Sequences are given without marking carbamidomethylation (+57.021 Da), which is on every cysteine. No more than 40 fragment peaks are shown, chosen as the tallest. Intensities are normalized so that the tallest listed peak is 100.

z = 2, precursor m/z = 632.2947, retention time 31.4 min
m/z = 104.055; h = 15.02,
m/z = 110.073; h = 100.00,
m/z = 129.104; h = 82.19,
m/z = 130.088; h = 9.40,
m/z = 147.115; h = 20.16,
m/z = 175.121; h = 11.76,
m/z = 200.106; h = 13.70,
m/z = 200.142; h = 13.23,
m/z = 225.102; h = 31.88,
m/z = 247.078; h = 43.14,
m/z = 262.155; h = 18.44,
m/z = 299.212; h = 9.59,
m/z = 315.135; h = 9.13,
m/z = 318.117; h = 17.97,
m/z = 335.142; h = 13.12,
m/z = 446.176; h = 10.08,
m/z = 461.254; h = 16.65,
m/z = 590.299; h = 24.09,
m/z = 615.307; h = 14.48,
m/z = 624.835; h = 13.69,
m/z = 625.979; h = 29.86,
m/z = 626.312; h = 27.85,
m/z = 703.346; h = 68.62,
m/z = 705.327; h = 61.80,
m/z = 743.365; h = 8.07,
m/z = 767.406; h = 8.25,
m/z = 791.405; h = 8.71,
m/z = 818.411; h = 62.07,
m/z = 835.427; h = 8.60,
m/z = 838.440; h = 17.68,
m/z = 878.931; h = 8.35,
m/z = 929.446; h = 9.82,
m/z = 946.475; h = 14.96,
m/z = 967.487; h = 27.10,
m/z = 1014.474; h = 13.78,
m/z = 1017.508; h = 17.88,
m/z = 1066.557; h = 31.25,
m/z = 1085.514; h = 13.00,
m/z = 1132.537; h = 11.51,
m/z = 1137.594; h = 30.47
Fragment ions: 175.121 y1, 461.254 y4, 590.299 y5, 705.327 y6, 818.411 y7, 946.475 y8, 1017.508 y9, 1132.537 y10, 247.078 b2, 318.117 b3, 446.176 b4, 929.446 y8-NH3, 315.135 int DAQ, 104.055 immonium M
Sequence: MDAQLDESQAR - 0.99
Modified residues: none | Molecular formula: C49H82N16O21S | Precursor mass error: +14.8 ppm | Explained intensity: 34% | Backbone bonds with an ion: 8 of 10 | Protein match: Chromosome partition protein Smc (smc, A0AAW9JV18) | Precursor neutral mass: 1262.575 Da | Residues whose order the peaks leave open: S8-A10

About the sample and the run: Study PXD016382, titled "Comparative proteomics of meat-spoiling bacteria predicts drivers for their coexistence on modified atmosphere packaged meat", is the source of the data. The sample: material: bacterial cells; medium: meat simulation medium; time: exponential growth phase. The proteins were cleaved with trypsin. For these measurements the instrument was Q Exactive HF-X and fragmentation was done by HCD.